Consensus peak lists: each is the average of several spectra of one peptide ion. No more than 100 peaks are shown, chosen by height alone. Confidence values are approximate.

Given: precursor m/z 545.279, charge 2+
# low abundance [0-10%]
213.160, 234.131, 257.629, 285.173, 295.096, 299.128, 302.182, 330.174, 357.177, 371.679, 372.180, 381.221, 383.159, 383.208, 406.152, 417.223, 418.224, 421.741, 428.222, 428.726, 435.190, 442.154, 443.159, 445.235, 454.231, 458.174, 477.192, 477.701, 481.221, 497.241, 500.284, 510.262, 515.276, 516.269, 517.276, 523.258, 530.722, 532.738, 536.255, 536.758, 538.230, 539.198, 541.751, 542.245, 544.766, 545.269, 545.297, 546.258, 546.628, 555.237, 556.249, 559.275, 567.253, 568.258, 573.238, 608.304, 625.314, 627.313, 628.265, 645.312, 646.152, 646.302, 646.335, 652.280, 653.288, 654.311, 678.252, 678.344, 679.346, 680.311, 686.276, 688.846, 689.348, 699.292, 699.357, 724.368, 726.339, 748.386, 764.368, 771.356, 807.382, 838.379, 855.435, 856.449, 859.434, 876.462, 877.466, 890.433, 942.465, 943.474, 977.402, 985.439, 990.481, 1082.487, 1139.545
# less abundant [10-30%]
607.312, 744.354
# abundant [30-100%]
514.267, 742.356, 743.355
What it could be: {"FSLPMPQGGR": "99%"}
Calculated mass: 1088.5437 Da
Explained intensity: 56%
Cleavages seen: 6 of 9
Residues whose order the peaks leave open: Q7-R10
Identified fragments:
417.22	y4
514.27	y5
645.31	y6
742.36	y7
371.68	y7^2
855.44	y8
428.22	y8^2
942.47	y9
445.24	b4
497.24	y5-NH3
628.27	y6-NH3
330.17	b3-H2O
536.26	parent-H2O^2
545.27	parent^2
372.18	y7^2+i
428.73	y8^2+i
515.28	y5+i
536.76	parent-H2O^2+i
743.36	y7+i
744.35	y7+2i
856.45	y8+i
943.47	y9+i

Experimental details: The material is from Zea mays. MS/MS fragmentation: CID.